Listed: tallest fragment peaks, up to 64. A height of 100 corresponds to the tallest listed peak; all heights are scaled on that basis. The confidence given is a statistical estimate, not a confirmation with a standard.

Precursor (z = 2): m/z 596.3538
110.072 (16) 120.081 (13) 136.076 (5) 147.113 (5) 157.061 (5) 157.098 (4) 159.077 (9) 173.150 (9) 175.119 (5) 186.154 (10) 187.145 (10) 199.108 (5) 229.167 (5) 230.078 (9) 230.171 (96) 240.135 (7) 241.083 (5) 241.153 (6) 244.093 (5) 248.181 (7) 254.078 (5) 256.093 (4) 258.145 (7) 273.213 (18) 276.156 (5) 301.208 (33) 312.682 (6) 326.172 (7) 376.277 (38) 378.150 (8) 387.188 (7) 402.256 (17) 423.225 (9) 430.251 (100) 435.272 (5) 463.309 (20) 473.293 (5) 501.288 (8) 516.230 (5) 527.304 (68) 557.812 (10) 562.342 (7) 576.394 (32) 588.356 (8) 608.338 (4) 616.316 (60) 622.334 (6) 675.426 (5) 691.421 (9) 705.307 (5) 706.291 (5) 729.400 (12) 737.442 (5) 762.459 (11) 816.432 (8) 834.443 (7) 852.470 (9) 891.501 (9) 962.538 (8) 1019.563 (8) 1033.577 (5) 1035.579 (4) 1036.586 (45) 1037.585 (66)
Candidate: [+229.1629]-AEN[+0.9840]AISK[+229.1629]
Confidence: moderate, 75%
Runners-up: [+229.1629]-AEAN[+0.9840]ISK[+229.1629] [very low, 20%]
Two adjacent residues could be the other way round.
Neutral mass: 1190.693 Da
Interpreted peaks for the leading candidate: {"230.171": "cleaved tag", "273.213": "a1", "301.208": "b1", "376.277": "y1", "387.188": "N[+0.9840]AIS internal", "402.256": "a2", "430.251": "b2", "463.309": "y2", "576.394": "y3", "616.316": "b4", "729.400": "b5", "762.459": "y5", "816.432": "b6", "891.501": "y6"}

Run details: Species of origin: Mus musculus. Sample details: strain: C57BL/6J; material: pancreatic islets.